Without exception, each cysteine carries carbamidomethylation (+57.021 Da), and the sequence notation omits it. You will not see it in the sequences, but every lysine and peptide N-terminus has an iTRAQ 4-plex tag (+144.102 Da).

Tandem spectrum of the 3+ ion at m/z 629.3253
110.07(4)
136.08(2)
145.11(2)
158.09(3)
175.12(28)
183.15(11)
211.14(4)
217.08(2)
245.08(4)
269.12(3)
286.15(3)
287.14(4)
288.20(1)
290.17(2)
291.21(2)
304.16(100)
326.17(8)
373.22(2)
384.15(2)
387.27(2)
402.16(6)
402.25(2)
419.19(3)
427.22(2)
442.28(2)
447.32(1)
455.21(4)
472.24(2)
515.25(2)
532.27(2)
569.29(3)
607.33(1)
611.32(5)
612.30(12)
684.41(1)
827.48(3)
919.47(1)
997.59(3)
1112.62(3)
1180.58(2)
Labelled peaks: immonium H at 110.07 | tag ion at 145.11 | y1-NH3 at 158.09 | y1 at 175.12 | y2 at 288.20 | b2 at 373.22 | a3 at 442.28 | b4 at 607.33 | y6-H2O at 684.41 | y8 at 919.47 | y11 at 1180.58
What it could be:
  EVPHVGGFGCTLAELR | fairly high
Modified residues: only the fixed ones
Chemical formula: C80[13C]3H132N23[15N]O24S
Precursor error: -5.2 ppm
Explained intensity: 20%
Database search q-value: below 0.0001
Protein match: Calcium-transporting ATPase (Atp2b3, Q0VF55)
Protein positions: 20-35
Species: Mus musculus
Observed mass: 1884.954 Da
Residues whose order the peaks leave open: E1-V2, P3-H4, G6-F8, G9-E14

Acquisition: The sample analysed here came from Mus musculus. Sample conditions: material: sperm; itraq mix: Cmtm4 knockout and wild type. Enzymatic digestion was performed using trypsin. Mass spectrometer: Q Exactive.